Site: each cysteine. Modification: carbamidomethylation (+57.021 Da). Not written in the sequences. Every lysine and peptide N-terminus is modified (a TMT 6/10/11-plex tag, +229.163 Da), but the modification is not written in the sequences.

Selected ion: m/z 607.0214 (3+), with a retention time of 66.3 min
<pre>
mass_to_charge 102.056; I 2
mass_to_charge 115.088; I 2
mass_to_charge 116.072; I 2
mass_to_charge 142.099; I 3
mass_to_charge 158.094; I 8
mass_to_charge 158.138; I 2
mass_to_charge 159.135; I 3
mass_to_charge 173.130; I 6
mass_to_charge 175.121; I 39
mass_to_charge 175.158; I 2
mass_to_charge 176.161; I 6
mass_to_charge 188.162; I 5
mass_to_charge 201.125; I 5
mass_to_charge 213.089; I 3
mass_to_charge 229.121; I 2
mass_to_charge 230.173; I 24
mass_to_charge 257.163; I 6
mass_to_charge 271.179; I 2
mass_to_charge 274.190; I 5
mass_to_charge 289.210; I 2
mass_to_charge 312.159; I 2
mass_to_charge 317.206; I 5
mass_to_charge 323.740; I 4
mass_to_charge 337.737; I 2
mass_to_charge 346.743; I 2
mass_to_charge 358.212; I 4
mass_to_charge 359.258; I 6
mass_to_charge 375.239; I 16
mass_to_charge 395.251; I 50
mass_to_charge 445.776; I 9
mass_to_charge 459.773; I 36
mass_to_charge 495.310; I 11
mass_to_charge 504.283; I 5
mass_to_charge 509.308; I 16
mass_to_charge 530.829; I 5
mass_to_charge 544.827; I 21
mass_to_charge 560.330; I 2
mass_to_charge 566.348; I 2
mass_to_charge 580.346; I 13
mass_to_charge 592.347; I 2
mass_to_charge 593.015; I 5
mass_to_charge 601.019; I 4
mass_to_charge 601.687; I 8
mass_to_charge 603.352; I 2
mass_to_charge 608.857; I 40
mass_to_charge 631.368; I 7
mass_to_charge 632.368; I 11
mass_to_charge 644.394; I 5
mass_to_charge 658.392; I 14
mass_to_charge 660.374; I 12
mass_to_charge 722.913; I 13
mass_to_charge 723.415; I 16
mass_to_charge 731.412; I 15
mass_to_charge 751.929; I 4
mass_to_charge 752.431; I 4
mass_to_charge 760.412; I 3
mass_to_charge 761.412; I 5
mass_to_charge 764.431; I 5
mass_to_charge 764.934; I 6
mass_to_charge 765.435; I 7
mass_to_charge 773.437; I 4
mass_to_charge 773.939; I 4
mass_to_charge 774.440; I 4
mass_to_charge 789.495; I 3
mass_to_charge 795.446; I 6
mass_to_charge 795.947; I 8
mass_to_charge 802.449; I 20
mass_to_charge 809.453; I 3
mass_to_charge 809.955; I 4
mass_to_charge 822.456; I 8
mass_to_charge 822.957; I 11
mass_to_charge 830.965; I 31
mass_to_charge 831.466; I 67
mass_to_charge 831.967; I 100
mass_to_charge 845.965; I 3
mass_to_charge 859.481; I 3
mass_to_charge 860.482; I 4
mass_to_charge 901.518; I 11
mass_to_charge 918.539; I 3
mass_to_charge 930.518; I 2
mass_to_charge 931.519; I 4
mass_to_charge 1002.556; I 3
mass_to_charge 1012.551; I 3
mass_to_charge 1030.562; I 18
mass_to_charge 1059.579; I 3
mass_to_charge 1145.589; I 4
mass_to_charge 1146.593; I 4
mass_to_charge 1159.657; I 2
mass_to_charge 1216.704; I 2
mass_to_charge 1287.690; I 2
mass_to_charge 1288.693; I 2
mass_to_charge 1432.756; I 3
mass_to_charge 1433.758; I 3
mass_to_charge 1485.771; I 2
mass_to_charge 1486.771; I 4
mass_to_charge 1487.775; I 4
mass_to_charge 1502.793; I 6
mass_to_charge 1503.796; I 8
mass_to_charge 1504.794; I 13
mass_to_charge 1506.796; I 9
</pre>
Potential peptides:
  SKDEVAAGVETVR (confident)
Mods: only the fixed ones | Calculated monoisotopic mass: 1818.0253 Da | Precursor mass error: +9.4 ppm | Matched intensity: 53% | Taxon: Desulfitobacterium hafniense | Neutral mass: 1818.042 Da
Annotated peaks: immonium E = 102.056 | y1-NH3+ = 158.094 | int TV-CO = 173.130 | y1+ = 175.121 | int TV = 201.125 | int EV = 229.121 | cleaved tag = 230.173 | y2-NH3+ = 257.163 | y2+ = 274.190 | a1+ = 289.210 | b1+ = 317.206 | b2++ = 337.737 | y3-NH3+ = 358.212 | y3+ = 375.239 | b3++ = 395.251 | b4++ = 459.773 | y4+ = 504.283 | b5++ = 509.308 | b6++ = 544.827 | b7++ = 580.346 | parent-H2O+++ = 601.019 | y5+ = 603.352 | b8++ = 608.857 | b9++ = 658.392 | y6+ = 660.374 | b10++ = 722.913 | b10++ isotope = 723.415 | y7+ = 731.412 | y12++ = 751.929 | y12++ isotope = 752.431 | b11-H2O++ = 764.431 | b11-H2O++ isotope = 764.934 | b11-H2O++ 2nd isotope = 765.435 | b11++ = 773.437 | b11++ isotope = 773.939 | b11++ 2nd isotope = 774.440 | b3+ = 789.495 | y8+ = 802.449 | y9+ = 901.518 | b4+ = 918.539 | y10-H2O+ = 1012.551 | y10+ = 1030.562 | y11+ = 1145.589 | y11+ isotope = 1146.593 | b8+ = 1216.704

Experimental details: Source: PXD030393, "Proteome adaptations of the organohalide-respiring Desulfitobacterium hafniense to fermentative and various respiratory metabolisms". Sample organism: Desulfitobacterium hafniense DCB-2. The sample: strain: DCB-2; material: cells; extract: OFF-Gel peptide fraction; fraction: 01. Digestion: trypsin. Spectra were acquired by HCD fragmentation; the instrument was Orbitrap Fusion Lumos.